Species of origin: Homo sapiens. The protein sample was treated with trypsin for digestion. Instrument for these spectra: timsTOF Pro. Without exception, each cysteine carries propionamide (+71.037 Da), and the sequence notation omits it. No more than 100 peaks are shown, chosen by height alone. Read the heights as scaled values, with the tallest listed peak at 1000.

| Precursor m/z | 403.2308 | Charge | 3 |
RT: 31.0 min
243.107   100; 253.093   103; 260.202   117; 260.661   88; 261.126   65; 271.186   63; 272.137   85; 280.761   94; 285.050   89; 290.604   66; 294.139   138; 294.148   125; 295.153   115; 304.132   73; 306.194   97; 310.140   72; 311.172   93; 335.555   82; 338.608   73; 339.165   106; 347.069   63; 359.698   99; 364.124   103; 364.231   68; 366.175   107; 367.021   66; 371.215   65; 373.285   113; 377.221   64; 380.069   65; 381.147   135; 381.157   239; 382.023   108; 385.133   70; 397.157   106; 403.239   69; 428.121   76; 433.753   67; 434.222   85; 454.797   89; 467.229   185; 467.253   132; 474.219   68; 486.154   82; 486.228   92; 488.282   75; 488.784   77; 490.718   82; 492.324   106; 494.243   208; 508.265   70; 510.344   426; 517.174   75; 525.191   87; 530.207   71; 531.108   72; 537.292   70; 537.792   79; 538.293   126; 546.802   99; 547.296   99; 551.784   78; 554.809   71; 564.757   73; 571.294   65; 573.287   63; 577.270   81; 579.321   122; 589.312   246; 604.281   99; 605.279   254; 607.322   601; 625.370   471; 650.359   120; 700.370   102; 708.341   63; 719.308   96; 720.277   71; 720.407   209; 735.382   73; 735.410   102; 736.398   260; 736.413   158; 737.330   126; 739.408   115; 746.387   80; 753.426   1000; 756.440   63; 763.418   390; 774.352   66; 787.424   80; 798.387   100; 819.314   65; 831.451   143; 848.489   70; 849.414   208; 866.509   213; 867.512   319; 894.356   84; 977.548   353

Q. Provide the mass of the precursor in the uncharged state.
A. With 1.00728 as the proton mass, (m/z − 1.00728) × 3 = 1206.671 Da.

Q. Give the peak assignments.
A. 260.202 is y2 +LK, 373.285 is y3 +L, 510.344 is y4 +H, 625.370 is y5 +D, 753.426 is y6 +Q, 377.221 is y6 2+, 866.509 is y7 +I, 433.753 is y7 2+, 554.809 is y9 2+ +NQ, 735.410 is y6-H2O, 736.398 is y6-NH3, 848.489 is y7-H2O, 977.548 is y8-NH3, 488.784 is y8-H2O 2+

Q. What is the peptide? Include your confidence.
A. VNQIQDHLLK - 99%

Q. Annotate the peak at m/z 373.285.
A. The signal at m/z 373.285 is annotated y3: the last 3 residues (LLK), charge 1+.

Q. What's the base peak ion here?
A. The ion observed at m/z 753.426 is y6. It represents the last 6 residues (QDHLLK), charge 1+.

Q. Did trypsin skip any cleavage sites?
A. The peptide contains none.

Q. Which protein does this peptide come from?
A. TBC1 domain family member 5 (TBC1D5, Q92609), residues 301 to 310.